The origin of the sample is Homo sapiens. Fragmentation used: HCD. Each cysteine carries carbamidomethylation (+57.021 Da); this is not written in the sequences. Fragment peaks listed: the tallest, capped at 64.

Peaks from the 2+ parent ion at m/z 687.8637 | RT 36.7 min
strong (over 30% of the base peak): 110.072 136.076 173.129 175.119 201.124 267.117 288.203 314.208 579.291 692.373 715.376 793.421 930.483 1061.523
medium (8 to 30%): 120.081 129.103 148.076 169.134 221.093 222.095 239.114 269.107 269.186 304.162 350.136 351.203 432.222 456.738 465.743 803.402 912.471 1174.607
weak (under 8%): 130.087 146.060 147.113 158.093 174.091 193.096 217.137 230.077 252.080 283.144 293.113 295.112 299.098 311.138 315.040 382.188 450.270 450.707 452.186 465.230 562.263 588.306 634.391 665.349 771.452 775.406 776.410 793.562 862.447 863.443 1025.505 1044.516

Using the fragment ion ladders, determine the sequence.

Converting the precursor at m/z 687.8637 (2+) to neutral mass gives 1373.713 Da.

For the y series, read from the C-terminus and start from water plus a proton (19.018):
y1 175.119: +156.101 = R
y2 304.162: +129.043 = E
y3 432.222: +128.060 = Q
y4 579.291: +147.069 = F
y5 692.373: +113.082 = L/I
y6 793.421: +101.048 = T
y7 930.483: +137.062 = H
y8 1061.523: +131.040 = M
y9 1174.607: +113.084 = L/I
Last y ion to MH+: 200.11 = a gap that fits L/I + S, or T + V (order open)

b series from the N-terminal end, starting value H+ (1.007):
b2 201.124: +200.117 = a gap that fits L/I + S, or T + V (order open)
b3 314.208: +113.084 = L/I

Sequence with mass gaps: (200.117 Da)LMHTLFQER. L = Leu or Ile.

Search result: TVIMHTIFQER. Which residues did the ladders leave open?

200.117: TV, 200.116 by calculation
The peptide's calculated mass is 1373.713 Da.

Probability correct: 99%
Assignments:
175.119  y1 +R
304.162  y2 +E
432.222  y3 +Q
579.291  y4 +F
692.373  y5 +I
793.421  y6 +T
930.483  y7 +H
465.743  y7^2
1061.523  y8 +M
1174.607  y9 +I
201.124  b2 +TV
314.208  b3 +I
158.093  y1-NH3
562.263  y4-NH3
775.406  y6-H2O
912.471  y7-H2O
456.738  y7-H2O^2
665.349  b6-H2O
173.129  a2
239.114  int HT
269.107  int MH
382.188  int IMH
110.072  imm(H)
120.081  imm(F)